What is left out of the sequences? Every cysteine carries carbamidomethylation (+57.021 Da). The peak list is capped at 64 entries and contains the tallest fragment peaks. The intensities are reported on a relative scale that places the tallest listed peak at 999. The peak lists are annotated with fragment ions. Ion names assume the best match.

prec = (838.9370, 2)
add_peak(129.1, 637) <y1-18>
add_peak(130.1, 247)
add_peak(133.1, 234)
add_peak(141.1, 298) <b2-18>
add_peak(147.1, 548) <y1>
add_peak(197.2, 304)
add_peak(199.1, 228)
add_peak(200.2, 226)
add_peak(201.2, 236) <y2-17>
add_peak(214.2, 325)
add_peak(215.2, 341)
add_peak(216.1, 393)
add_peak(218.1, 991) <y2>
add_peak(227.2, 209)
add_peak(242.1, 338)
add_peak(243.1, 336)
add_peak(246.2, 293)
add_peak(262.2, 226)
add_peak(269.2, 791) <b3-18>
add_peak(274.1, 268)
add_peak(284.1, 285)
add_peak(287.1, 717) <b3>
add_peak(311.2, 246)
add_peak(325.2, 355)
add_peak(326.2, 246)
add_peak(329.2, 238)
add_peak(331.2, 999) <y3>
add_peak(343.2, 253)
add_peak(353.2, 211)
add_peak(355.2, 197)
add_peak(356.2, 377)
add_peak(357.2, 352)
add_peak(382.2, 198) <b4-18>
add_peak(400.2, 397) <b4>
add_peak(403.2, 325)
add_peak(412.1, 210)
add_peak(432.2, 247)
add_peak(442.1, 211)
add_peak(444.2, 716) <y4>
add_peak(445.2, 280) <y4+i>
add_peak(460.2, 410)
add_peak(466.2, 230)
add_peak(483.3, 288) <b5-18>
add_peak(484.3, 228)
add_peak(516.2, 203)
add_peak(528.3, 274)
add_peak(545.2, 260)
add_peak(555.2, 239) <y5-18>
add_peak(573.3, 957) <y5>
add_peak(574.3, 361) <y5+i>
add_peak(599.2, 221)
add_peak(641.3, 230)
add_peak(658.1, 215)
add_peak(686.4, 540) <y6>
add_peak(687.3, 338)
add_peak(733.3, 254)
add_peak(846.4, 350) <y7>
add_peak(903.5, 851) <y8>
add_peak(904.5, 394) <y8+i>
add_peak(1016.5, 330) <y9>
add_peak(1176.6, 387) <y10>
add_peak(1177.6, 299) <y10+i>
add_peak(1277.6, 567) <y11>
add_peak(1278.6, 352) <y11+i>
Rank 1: ASQLTCLGCLELIAK
Certainty: confident
Next best: n/a
Formula: C71H125N19O23S2
Monoisotopic mass: 1675.8637 Da
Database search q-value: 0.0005
Protein match: UDP-N-acetylglucosamine--peptide N-acetylglucosaminyltransferase 110 kDa subunit (OGT, O15294)
Location: 957-971
Species: Homo sapiens
Neutral mass: 1675.859 Da
Specificity: one end was not made by the enzyme

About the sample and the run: Species: Homo sapiens. Proteins were proteolysed with trypsin. Run on Q Exactive HF, fragmented with HCD. The fragment scans are low resolution (about ±0.5 m/z).